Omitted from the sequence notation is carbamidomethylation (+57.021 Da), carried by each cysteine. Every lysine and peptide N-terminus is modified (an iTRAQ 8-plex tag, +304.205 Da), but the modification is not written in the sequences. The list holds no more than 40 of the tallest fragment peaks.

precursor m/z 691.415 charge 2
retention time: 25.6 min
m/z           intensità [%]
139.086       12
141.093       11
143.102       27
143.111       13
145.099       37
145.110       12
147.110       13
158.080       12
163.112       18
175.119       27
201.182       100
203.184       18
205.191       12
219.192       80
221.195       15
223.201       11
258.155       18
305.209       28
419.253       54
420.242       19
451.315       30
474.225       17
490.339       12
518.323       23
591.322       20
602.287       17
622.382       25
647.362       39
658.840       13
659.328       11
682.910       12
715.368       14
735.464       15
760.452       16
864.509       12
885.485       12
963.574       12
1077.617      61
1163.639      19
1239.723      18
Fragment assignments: 305.209 -> tag ion; 419.253 -> b1; 451.315 -> y1; 518.323 -> b2; 622.382 -> y3; 647.362 -> b3; 682.910 -> p-NH3++; 735.464 -> y4; 760.452 -> b4; 864.509 -> y5; 963.574 -> y6
Interpretation: NVEIGNK (98%)
Modifications: only the fixed ones
Elemental formula: C46[13C]14H104N16[15N]2O18
Calculated mass: 1380.8186 Da
Intensity explained: 28%
Bond coverage: 5 of 6
Organism: Penaeus vannamei
Precursor neutral mass: 1380.815 Da
Order not shown by the fragments: G5-N6

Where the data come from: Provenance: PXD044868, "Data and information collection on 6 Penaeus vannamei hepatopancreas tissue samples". Species sampled: Penaeus vannamei. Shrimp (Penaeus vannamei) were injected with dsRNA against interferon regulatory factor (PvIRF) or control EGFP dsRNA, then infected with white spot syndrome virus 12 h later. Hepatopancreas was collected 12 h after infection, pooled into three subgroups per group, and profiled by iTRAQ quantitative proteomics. Sample details: material: hepatopancreas; treatment: white spot syndrome virus infection; time: 12 h post infection. The digestion used trypsin. Data were collected on Q Exactive HF.